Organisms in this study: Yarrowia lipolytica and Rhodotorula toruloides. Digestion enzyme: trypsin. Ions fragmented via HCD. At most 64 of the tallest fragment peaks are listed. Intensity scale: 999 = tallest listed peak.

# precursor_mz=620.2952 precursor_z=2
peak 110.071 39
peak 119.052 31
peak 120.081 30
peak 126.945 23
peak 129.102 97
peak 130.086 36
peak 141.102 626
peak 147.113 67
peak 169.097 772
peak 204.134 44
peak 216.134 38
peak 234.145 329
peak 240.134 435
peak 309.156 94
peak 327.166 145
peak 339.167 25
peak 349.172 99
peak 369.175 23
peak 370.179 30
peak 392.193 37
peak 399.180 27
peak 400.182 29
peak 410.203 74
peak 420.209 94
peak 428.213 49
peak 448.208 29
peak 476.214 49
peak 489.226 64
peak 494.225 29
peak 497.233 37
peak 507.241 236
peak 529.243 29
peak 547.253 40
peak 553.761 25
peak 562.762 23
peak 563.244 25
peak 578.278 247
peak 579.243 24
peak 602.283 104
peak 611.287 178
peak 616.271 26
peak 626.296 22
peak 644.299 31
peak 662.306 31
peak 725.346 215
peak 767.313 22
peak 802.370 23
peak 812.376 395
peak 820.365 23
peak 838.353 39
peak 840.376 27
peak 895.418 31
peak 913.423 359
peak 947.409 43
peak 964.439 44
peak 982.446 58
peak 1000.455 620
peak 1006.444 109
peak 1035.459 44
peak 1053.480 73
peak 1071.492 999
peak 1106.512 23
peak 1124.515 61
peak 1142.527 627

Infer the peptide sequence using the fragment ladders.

Precursor m/z 620.2952, charge 2+, neutral mass 1238.576 Da.

y ladder, read from the C-terminal end, beginning with water plus a proton (19.018):
y1 147.113: +128.095 = K
y2 234.145: +87.032 = S
y3 349.172: +115.027 = D
y4 420.209: +71.037 = A
y5 507.241: +87.032 = S
y6 578.278: +71.037 = A
y7 725.346: +147.068 = F
y8 812.376: +87.030 = S
y9 913.423: +101.047 = T
y10 1000.455: +87.032 = S
y11 1071.492: +71.037 = A
y12 1142.527: +71.035 = A
MH+ exceeds the last y ion by 97.06, corresponding to P

Series: b; read from: N-terminus; start: a proton (1.007):
b2 169.097: +168.090 = possibly A + P
b3 240.134: +71.037 = A
b4 327.166: +87.032 = S
b5 428.213: +101.047 = T
b7 662.306: +234.093 = possibly A + Y, or F + S, or H + P
b 1006.444: +344.138 = a stretch of undetermined residues
The whole peptide (MH+ - H2O) lies 215.13 above the last b ion, matching possibly K + S

Matched to PAASTSFASADSK, 1238.578 Da calc.

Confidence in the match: near certain
Matched peaks:
y1+: 147.113
y2+: 234.145
y3+: 349.172
y4+: 420.209
y5+: 507.241
y6+: 578.278
y7+: 725.346
y8+: 812.376
y9+: 913.423
y10+: 1000.455
y11+: 1071.492
y12+: 1142.527
b2+: 169.097
b3+: 240.134
b4+: 327.166
b5+: 428.213
b7+: 662.306
b11+: 1006.444
y1-H2O+: 129.102
y1-NH3+: 130.086
y2-H2O+: 216.134
y5-H2O+: 489.226
y9-H2O+: 895.418
y9-H2O++: 448.208
y10-H2O+: 982.446
y11-H2O+: 1053.480
y12-H2O+: 1124.515
y12-H2O++: 562.762
b4-H2O+: 309.156
b5-H2O+: 410.203
b6-H2O+: 497.233
b7-H2O+: 644.299
b9-H2O+: 802.370
a2+: 141.102
prec-H2O++: 611.287
imm F: 120.081